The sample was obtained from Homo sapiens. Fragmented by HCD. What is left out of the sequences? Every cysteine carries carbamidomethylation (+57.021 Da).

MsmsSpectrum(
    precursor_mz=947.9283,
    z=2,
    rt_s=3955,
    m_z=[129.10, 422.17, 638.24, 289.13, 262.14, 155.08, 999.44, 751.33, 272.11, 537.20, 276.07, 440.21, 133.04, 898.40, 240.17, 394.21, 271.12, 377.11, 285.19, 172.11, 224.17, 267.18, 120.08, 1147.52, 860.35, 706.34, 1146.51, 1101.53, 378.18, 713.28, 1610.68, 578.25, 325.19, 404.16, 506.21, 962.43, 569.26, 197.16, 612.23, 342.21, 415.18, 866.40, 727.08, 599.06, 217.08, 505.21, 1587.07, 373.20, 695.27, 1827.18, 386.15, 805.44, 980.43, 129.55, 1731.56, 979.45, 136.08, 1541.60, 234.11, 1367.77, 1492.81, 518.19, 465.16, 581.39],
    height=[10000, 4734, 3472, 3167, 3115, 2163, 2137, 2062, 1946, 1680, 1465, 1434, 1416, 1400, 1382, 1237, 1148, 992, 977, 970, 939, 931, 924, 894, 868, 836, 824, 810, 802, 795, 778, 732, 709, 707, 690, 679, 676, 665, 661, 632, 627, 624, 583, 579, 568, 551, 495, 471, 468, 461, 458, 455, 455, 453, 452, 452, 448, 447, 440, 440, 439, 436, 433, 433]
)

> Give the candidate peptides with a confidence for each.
{"[Carbamyl]-KIGDEYFTFITDCKD": "high"}

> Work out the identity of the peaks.
y3+ (422.17) | y5+ (638.24) | y2+ (262.14) | y8+ (999.44) | y6+ (751.33) | y4+ (537.20) | b4-NH3+ (440.21) | C(cam) immonium (133.04) | y7+ (898.40) | TDC internal (377.11) | b2+ (285.19) | b1+ (172.11) | b2-H2O+ (267.18) | F immonium (120.08) | y9+ isotope (1147.52) | y9+ (1146.51) | y13+ (1610.68) | b3-NH3+ (325.19) | y3-H2O+ (404.16) | b5-NH3+ (569.26) | b3+ (342.21) | IGDE internal (415.18) | TDCK internal (505.21) | b8-NH3+ (980.43) | b8-H2O+ (979.45) | Y immonium (136.08) | GDEY internal (465.16)

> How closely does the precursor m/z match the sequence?
Referenced to the computed m/z of 947.9300, the error is -1.8 ppm.